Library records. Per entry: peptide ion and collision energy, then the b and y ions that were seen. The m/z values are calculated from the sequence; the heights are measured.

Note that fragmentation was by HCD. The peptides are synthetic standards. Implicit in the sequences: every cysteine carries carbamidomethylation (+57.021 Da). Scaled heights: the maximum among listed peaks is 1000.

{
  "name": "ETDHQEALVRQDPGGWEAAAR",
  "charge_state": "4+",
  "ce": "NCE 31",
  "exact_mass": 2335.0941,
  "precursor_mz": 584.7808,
  "m_z": [175.119, 194.619, 246.156, 259.140, 317.193, 352.180, 388.230, 457.728, 474.892, 483.183, 517.273, 590.291, 654.321, 657.321, 706.855, 711.834, 740.285, 760.360, 760.374, 763.397, 788.871, 811.322, 817.382, 817.395, 910.422, 914.448, 924.406, 974.943, 1179.575, 1422.661],
  "height": [193, 8, 137, 18, 363, 44, 1000, 25, 13, 49, 846, 15, 27, 17, 37, 462, 54, 108, 108, 32, 140, 56, 680, 680, 157, 30, 41, 28, 14, 43],
  "assignment": ["y(1)", "y(4)²⁺", "y(2)", "y(5)²⁺", "y(3)", "y(6)²⁺", "y(4)", "y(9)²⁺", "b(12)³⁺", "b(4)", "y(5)", "b(10)²⁺", "b(11)²⁺", "y(12)²⁺", "y(13)²⁺", "b(12)²⁺", "b(6)", "b(13)²⁺", "y(7)", "y(14)²⁺", "b(14)²⁺", "b(7)", "b(15)²⁺", "y(8)", "b(16)²⁺", "y(9)", "b(8)", "b(17)²⁺", "b(10)", "b(12)"]
}

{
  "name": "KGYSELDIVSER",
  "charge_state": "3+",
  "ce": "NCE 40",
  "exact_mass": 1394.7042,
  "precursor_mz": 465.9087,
  "m_z": [175.119, 186.124, 245.635, 304.162, 349.187, 391.194, 436.219, 490.262, 565.262, 603.346, 678.346, 718.373, 793.373, 906.457],
  "height": [695, 19, 13, 96, 88, 1000, 72, 940, 284, 244, 115, 181, 423, 43],
  "assignment": ["y(1)", "b(2)", "y(4)²⁺", "y(2)", "b(3)", "y(3)", "b(4)", "y(4)", "b(5)", "y(5)", "b(6)", "y(6)", "b(7)", "b(8)"]
}

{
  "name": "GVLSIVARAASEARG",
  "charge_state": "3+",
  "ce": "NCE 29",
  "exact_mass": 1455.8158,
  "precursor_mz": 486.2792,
  "m_z": [157.097, 270.181, 303.178, 357.213, 409.217, 432.220, 444.736, 494.270, 519.252, 550.812, 590.289, 594.328, 613.349, 650.870, 661.326],
  "height": [126, 42, 69, 26, 13, 9, 75, 323, 28, 334, 14, 1000, 12, 865, 20],
  "assignment": ["b(2)", "b(3)", "y(3)", "b(4)", "y(8)²⁺", "y(4)", "y(9)²⁺", "y(10)²⁺", "y(5)", "y(11)²⁺", "y(6)", "y(12)²⁺", "b(13)²⁺", "y(13)²⁺", "y(7)"]
}

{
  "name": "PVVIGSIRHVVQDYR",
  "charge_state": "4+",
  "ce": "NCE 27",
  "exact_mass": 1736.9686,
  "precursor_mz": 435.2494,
  "m_z": [175.119, 197.128, 291.138, 296.197, 320.531, 338.182, 340.672, 353.554, 386.577, 409.281, 411.763, 429.263, 453.209, 466.302, 467.605, 480.293, 481.600, 514.623, 529.827, 536.786, 547.646, 579.361, 581.268, 593.328, 636.844, 665.355, 680.336, 721.897, 771.431, 822.520, 959.578],
  "height": [78, 307, 39, 151, 69, 837, 43, 73, 57, 57, 79, 46, 269, 122, 66, 793, 110, 173, 423, 17, 63, 38, 848, 32, 52, 1000, 188, 654, 84, 109, 112],
  "assignment": ["y(1)", "b(2)", "y(4)²⁺", "b(3)", "b(9)³⁺", "y(2)", "y(5)²⁺", "b(10)³⁺", "b(11)³⁺", "b(4)", "b(8)²⁺", "b(12)³⁺", "y(3)", "b(5)", "b(13)³⁺", "b(9)²⁺", "y(12)³⁺", "y(13)³⁺", "b(10)²⁺", "y(8)²⁺", "y(14)³⁺", "b(11)²⁺", "y(4)", "y(9)²⁺", "y(10)²⁺", "y(11)²⁺", "y(5)", "y(12)²⁺", "y(13)²⁺", "b(8)", "b(9)"]
}

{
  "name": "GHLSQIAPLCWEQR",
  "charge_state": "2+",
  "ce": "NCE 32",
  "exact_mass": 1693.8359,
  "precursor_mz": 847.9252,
  "m_z": [175.119, 195.088, 303.178, 308.172, 395.204, 523.262, 636.346, 707.383, 778.330, 891.414, 988.467, 1059.504, 1172.588, 1300.647, 1387.679, 1500.763],
  "height": [122, 1000, 139, 466, 119, 193, 153, 145, 38, 27, 792, 711, 376, 214, 576, 296],
  "assignment": ["y(1)", "b(2)", "y(2)", "b(3)", "b(4)", "b(5)", "b(6)", "b(7)", "y(5)", "y(6)", "y(7)", "y(8)", "y(9)", "y(10)", "y(11)", "y(12)"]
}

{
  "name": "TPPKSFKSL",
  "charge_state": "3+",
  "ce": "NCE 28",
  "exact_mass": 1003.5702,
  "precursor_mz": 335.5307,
  "m_z": [132.102, 199.108, 219.134, 355.216, 403.742, 437.245, 452.269, 494.297, 581.329, 709.424, 806.477],
  "height": [165, 141, 341, 94, 1000, 14, 769, 80, 407, 343, 342],
  "assignment": ["y(1)", "b(2)", "y(2)", "y(6)²⁺", "y(7)²⁺", "b(8)²⁺", "y(8)²⁺", "y(4)", "y(5)", "y(6)", "y(7)"]
}

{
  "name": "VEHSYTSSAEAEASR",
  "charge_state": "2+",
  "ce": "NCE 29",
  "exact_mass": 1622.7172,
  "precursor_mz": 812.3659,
  "m_z": [175.119, 229.118, 262.151, 333.188, 366.177, 367.177, 453.209, 454.209, 462.231, 533.268, 616.273, 662.310, 698.310, 717.320, 733.348, 762.832, 804.352, 820.380, 891.384, 907.412, 962.421, 1008.459, 1091.464, 1162.501, 1171.523, 1258.555, 1291.544, 1362.581, 1395.614],
  "height": [42, 32, 21, 95, 474, 35, 218, 23, 32, 97, 82, 62, 1000, 59, 79, 103, 21, 147, 12, 270, 9, 419, 22, 12, 365, 494, 17, 5, 39],
  "assignment": ["y(1)", "b(2)", "y(2)", "y(3)", "b(3)", "y(7)²⁺", "b(4)", "y(9)²⁺", "y(4)", "y(5)", "b(5)", "y(6)", "y(13)²⁺", "b(6)", "y(7)", "y(14)²⁺", "b(7)", "y(8)", "b(8)", "y(9)", "b(9)", "y(10)", "b(10)", "b(11)", "y(11)", "y(12)", "b(12)", "b(13)", "y(13)"]
}

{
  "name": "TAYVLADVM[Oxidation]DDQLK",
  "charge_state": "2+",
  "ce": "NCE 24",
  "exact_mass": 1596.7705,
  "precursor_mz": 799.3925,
  "m_z": [147.113, 173.092, 260.197, 336.155, 388.255, 435.224, 490.224, 503.282, 525.742, 548.308, 582.284, 618.309, 619.345, 631.818, 713.350, 734.372, 765.345, 833.440, 864.413, 979.440, 1050.477, 1095.503, 1163.561, 1210.530, 1262.630, 1338.588, 1425.693, 1451.672],
  "height": [59, 140, 47, 848, 45, 511, 4, 88, 11, 205, 113, 74, 94, 63, 191, 60, 206, 36, 180, 557, 1000, 6, 844, 3, 233, 13, 59, 13],
  "assignment": ["y(1)", "b(2)", "y(2)", "b(3)", "y(3)", "b(4)", "y(8)²⁺", "y(4)", "y(9)²⁺", "b(5)", "y(10)²⁺", "y(5)", "b(6)", "y(11)²⁺", "y(12)²⁺", "b(7)", "y(6)", "b(8)", "y(7)", "y(8)", "y(9)", "b(10)", "y(10)", "b(11)", "y(11)", "b(12)", "y(12)", "b(13)"]
}

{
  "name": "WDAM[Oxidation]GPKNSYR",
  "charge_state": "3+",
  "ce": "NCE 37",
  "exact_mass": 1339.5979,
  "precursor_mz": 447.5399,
  "m_z": [175.119, 302.114, 334.180, 338.182, 382.706, 411.217, 425.214, 484.735, 520.253, 539.257, 577.767, 667.352, 764.405, 821.426],
  "height": [478, 37, 60, 138, 339, 595, 399, 127, 78, 1000, 119, 336, 490, 778],
  "assignment": ["y(1)", "b(2)", "y(5)²⁺", "y(2)", "y(6)²⁺", "y(7)²⁺", "y(3)", "y(8)²⁺", "y(9)²⁺", "y(4)", "y(10)²⁺", "y(5)", "y(6)", "y(7)"]
}

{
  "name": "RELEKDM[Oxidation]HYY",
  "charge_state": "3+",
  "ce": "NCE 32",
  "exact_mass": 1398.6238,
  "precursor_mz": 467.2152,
  "m_z": [182.081, 286.151, 328.690, 345.145, 386.203, 399.235, 436.684, 459.721, 528.251, 557.747, 609.782, 629.239, 656.373, 744.266, 771.400, 872.361, 918.435, 1001.403],
  "height": [222, 122, 8, 209, 89, 220, 16, 28, 1000, 7, 132, 28, 43, 47, 52, 15, 13, 4],
  "assignment": ["y(1)", "b(2)", "b(5)²⁺", "y(2)", "b(6)²⁺", "b(3)", "y(6)²⁺", "b(7)²⁺", "b(8)²⁺", "y(8)²⁺", "b(9)²⁺", "y(4)", "b(5)", "y(5)", "b(6)", "y(6)", "b(7)", "y(7)"]
}

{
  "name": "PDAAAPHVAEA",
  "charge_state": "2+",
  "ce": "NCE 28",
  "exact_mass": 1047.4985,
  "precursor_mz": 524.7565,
  "m_z": [213.087, 219.098, 284.124, 290.135, 330.659, 355.161, 380.193, 389.203, 415.711, 426.198, 480.233, 523.251, 526.262, 623.315, 660.310, 694.352, 759.378, 765.389, 830.416, 836.426, 951.453, 959.458],
  "height": [738, 78, 467, 128, 649, 237, 584, 47, 620, 263, 1000, 66, 102, 618, 195, 276, 180, 245, 96, 508, 419, 35],
  "assignment": ["b(2)", "y(2)", "b(3)", "y(3)", "b(7)²⁺", "b(4)", "b(8)²⁺", "y(4)", "b(9)²⁺", "b(5)", "b(10)²⁺", "b(6)", "y(5)", "y(6)", "b(7)", "y(7)", "b(8)", "y(8)", "b(9)", "y(9)", "y(10)", "b(10)"]
}

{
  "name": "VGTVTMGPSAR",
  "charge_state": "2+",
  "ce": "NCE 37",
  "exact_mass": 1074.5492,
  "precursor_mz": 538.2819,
  "m_z": [157.097, 175.119, 246.156, 258.145, 309.655, 333.188, 357.213, 360.179, 430.241, 458.261, 487.262, 618.303, 719.350, 818.419, 901.445, 919.467, 976.488],
  "height": [127, 111, 16, 203, 6, 11, 7, 7, 159, 4, 585, 456, 1000, 191, 7, 56, 170],
  "assignment": ["b(2)", "y(1)", "y(2)", "b(3)", "y(6)²⁺", "y(3)", "b(4)", "y(7)²⁺", "y(4)", "b(5)", "y(5)", "y(6)", "y(7)", "y(8)", "b(10)", "y(9)", "y(10)"]
}

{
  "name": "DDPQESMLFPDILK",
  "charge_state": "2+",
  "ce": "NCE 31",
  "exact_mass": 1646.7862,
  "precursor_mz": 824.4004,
  "m_z": [147.113, 231.061, 260.197, 328.114, 373.281, 456.173, 488.308, 585.215, 585.361, 660.847, 672.247, 709.373, 732.429, 803.288, 845.513, 916.372, 976.554, 1063.586, 1192.628, 1320.687, 1417.740],
  "height": [111, 38, 176, 68, 135, 104, 47, 126, 1000, 23, 84, 761, 617, 73, 369, 99, 300, 576, 509, 88, 28],
  "assignment": ["y(1)", "b(2)", "y(2)", "b(3)", "y(3)", "b(4)", "y(4)", "b(5)", "y(5)", "y(11)²⁺", "b(6)", "y(12)²⁺", "y(6)", "b(7)", "y(7)", "b(8)", "y(8)", "y(9)", "y(10)", "y(11)", "y(12)"]
}

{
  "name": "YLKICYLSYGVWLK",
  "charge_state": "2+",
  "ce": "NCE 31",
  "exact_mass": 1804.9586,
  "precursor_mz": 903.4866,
  "m_z": [147.113, 260.197, 277.155, 405.250, 446.276, 518.334, 545.345, 602.366, 678.364, 765.413, 765.429, 821.955, 841.428, 852.461, 954.512, 965.545, 1041.544, 1128.609, 1261.629, 1288.639, 1360.697, 1401.724, 1529.818, 1546.776],
  "height": [261, 211, 182, 198, 440, 547, 93, 266, 204, 914, 914, 142, 104, 372, 90, 274, 59, 221, 67, 1000, 110, 647, 132, 85],
  "assignment": ["y(1)", "y(2)", "b(2)", "b(3)", "y(3)", "b(4)", "y(4)", "y(5)", "b(5)", "y(12)²⁺", "y(6)", "y(13)²⁺", "b(6)", "y(7)", "b(7)", "y(8)", "b(8)", "y(9)", "b(10)", "y(10)", "b(11)", "y(11)", "y(12)", "b(12)"]
}